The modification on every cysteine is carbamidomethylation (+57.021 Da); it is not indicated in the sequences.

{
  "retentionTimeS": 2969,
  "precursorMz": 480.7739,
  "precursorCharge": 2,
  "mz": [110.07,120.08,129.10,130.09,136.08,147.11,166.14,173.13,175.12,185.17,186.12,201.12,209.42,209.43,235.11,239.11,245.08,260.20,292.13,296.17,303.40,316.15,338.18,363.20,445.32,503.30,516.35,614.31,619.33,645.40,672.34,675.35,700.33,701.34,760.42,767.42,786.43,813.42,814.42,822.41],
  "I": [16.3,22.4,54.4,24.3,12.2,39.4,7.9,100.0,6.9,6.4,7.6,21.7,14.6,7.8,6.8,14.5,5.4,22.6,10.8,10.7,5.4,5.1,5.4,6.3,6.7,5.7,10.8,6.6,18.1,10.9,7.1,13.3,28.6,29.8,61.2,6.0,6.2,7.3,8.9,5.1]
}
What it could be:
* SIDEAGKLK [very strong, 99%]
Chemical formula: C41H73N11O15
Calculated mass: 959.5288 Da
Precursor error: +4.7 ppm
Share of listed intensity explained: 55%
Species: Drosophila melanogaster
Residues whose order the peaks leave open: S1-I2, G6-K7
Fragment ions: a2 (173.13), y7 (760.42), y1-18 (129.10), y1 (147.11), y1-17 (130.09), y2 (260.20), b2 (201.12), y6 (645.40), y5 (516.35), int. GK (186.12), y4 (445.32), int. DE (245.08), b3 (316.15)
Probable co-eluting peptide: VERPHFGDEARK (3+), giving y4 (503.30), b5 (619.33), y6 (675.35), y7 (822.41)

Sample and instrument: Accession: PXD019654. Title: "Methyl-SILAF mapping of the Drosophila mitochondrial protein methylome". Taxon: Drosophila melanogaster. The digest was prepared with trypsin. Fragmented using HCD.